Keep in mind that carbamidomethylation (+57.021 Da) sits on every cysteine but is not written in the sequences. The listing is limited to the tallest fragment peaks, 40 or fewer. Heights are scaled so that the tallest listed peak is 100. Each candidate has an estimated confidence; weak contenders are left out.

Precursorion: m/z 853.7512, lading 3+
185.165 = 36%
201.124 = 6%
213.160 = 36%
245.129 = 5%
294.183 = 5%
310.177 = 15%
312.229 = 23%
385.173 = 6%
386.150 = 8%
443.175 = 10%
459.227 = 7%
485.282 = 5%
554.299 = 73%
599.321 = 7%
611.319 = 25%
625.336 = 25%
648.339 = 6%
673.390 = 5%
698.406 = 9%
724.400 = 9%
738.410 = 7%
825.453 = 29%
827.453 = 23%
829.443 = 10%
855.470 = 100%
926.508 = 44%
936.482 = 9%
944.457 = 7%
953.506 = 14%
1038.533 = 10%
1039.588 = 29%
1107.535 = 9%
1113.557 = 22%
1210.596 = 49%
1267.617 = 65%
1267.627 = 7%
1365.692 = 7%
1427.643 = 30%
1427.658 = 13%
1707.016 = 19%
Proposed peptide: LVVVDFTATWCGPCQTIGPYFK
Confidence: likely, 65%
Alternative assignments: LVVVDFTATWCGPCQSIAPFYK (long shot, 25%)
The fragments do not clearly separate these candidates.
Neutral mass: 2558.232 Da
Assignments (first sequence): {"294.183": "y2", "554.299": "y4", "611.319": "y5", "724.400": "y6", "825.453": "y7", "953.506": "y8", "1210.596": "y10", "1267.617": "y11", "1427.643": "y12", "213.160": "b2", "312.229": "b3", "673.390": "b6", "936.482": "y8-NH3", "185.165": "a2", "386.150": "PCQ internal", "443.175": "GPCQ internal"}

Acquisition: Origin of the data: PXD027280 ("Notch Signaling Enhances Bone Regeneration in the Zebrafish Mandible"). Source species: Danio rerio. Conditions of this sample: material: regenerating mandible tissue. The protein sample was treated with trypsin for digestion. The spectra were recorded on Q Exactive HF. Fragments with a clear isotope pattern were recalculated as singly charged ions.